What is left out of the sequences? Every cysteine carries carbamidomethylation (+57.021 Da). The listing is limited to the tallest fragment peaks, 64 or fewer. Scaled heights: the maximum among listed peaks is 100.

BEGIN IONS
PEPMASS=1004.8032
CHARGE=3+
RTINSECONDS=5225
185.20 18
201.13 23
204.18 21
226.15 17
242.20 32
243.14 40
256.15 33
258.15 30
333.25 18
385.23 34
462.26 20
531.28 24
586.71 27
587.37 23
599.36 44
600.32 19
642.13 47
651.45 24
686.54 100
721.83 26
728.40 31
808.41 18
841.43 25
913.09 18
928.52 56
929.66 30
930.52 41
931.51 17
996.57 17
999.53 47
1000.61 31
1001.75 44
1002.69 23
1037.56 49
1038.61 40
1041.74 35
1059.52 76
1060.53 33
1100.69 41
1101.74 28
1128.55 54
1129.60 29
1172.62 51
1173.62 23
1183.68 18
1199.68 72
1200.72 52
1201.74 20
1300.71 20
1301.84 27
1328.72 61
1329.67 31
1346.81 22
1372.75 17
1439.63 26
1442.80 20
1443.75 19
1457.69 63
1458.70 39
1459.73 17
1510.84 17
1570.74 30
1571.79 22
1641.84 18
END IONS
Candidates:
* (fo)-QVEQEKCELQAALEEAEASLEHEEGK [0.90]
Chemical formula: C124H198N34O51S
Calculated monoisotopic mass: 3011.3666 Da
Error: +7.0 ppm
Neutral mass: 3011.388 Da
Residues the ladder does not order: Q1-V2, Q4-C7, G25-K26
Fragment annotation:
204.18 y(2)+
333.25 y(3)+
462.26 y(4)+
599.36 y(5)+
728.40 y(6)+
841.43 y(7)+
928.52 y(8)+
999.53 y(9)+
1128.55 y(10)+
1199.68 y(11)+
1328.72 y(12)+
1457.69 y(13)+
1570.74 y(14)+
1641.84 y(15)+
256.15 b(2)+
385.23 b(3)+
930.52 b(7)+
1059.52 b(8)+
1172.62 b(9)+
586.71 b(9)++
1300.71 b(10)+
686.54 b(11)++
1442.80 b(12)+
721.83 b(12)++
600.32 y(5)+ 13C
929.66 y(8)+ 13C
931.51 b(7)+ 13C
1000.61 y(9)+ 13C
1060.53 b(8)+ 13C
1129.60 y(10)+ 13C
1173.62 b(9)+ 13C
1200.72 y(11)+ 13C
1329.67 y(12)+ 13C
1443.75 b(12)+ 13C
1458.70 y(13)+ 13C
1571.79 y(14)+ 13C

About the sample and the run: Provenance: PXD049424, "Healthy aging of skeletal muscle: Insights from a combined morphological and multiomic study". Sample species: Homo sapiens. Sample conditions: material: skeletal muscle biopsy; clinical group: healthy (no neuromuscular disorder); extract: whole tissue protein lysate, tryptic digest. Digestion protease: trypsin. Mass spectrometer Orbitrap Fusion Lumos, fragmentation HCD. Expect fragment mass errors of up to 0.5 m/z.